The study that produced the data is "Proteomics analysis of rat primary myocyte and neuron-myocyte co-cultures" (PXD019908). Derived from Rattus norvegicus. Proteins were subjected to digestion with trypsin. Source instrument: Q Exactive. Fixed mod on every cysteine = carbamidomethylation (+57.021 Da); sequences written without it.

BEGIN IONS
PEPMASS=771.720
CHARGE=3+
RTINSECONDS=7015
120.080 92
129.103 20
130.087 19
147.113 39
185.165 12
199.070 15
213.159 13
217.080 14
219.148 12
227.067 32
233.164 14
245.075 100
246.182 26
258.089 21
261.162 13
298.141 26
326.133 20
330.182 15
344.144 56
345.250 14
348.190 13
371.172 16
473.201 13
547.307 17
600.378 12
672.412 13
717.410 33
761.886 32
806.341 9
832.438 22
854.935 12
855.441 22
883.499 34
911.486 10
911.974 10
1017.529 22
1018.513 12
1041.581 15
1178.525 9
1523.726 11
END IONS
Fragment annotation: no assignments
Top hit: no confident match
Observed mass: 2312.138 Da